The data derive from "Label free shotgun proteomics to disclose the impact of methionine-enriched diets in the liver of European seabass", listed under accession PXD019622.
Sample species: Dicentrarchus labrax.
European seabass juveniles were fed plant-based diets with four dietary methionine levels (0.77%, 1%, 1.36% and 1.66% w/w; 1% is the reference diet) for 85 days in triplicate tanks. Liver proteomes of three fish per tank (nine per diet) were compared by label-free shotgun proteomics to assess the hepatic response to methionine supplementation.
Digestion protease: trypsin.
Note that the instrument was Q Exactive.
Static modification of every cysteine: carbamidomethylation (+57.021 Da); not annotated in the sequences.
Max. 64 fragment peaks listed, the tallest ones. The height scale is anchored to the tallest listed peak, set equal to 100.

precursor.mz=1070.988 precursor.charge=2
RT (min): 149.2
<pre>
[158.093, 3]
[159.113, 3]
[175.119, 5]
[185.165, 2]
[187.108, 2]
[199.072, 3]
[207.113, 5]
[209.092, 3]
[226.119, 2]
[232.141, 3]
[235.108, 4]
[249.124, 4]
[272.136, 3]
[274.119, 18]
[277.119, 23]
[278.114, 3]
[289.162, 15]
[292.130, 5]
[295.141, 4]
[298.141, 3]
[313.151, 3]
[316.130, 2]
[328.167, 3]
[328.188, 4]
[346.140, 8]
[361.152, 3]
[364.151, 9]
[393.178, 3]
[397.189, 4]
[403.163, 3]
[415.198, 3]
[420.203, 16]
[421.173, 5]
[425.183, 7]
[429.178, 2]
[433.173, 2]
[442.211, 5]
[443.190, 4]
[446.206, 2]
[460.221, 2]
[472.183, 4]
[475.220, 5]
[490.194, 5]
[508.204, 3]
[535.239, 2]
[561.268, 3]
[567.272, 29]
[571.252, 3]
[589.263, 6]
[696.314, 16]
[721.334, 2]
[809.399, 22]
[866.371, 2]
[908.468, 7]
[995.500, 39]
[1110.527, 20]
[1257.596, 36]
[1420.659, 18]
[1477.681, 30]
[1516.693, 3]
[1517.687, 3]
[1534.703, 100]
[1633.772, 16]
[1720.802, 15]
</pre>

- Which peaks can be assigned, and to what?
  175.12 (y1 +R), 232.14 (y2 +G), 289.16 (y3 +G), 420.20 (y4 +M), 567.27 (y5 +F), 696.31 (y6 +E), 809.40 (y7 +L), 908.47 (y8 +V), 995.50 (y9 +S), 1110.53 (y10 +D), 1257.60 (y11 +F), 1420.66 (y12 +Y), 1477.68 (y13 +G), 1534.70 (y14 +G), 1633.77 (y15 +V), 1720.80 (y16 +S), 292.13 (b3 +GSF), 421.17 (b4 +E), 508.20 (b5 +S), 158.09 (y1-NH3), 272.14 (y3-NH3), 1516.69 (y14-H2O), 1517.69 (y14-NH3), 274.12 (b3-H2O), 403.16 (b4-H2O), 490.19 (b5-H2O), 589.26 (b6-H2O), 866.37 (b9-H2O), 393.18 (a4), 159.11 (internal-SV-CO), 187.11 (internal-SV), 207.11 (internal-SF-CO), 235.11 (internal-SF), 249.12 (internal-FE-CO), 277.12 (internal-FE), 278.11 (internal-GGY), 346.14 (internal-SFE-H2O), 364.15 (internal-SFE), 425.18 (internal-GGYF)

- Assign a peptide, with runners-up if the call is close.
  GSFESVGGYFDSVLEFMGGR
Confidence: 0.99

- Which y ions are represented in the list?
  y1, y2, y3, y4, y5, y6, y7, y8, y9, y10, y11, y12, y13, y14, y15 and y16.

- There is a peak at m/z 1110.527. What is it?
  The annotation at m/z 1110.527 is y10, which stands for the last 10 residues (DSVLEFMGGR), charge 1+.

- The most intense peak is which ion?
  That's y14 at m/z 1534.703, in other words the last 14 residues (GGYFDSVLEFMGGR), charge 1+.

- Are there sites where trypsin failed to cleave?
  Count: 0.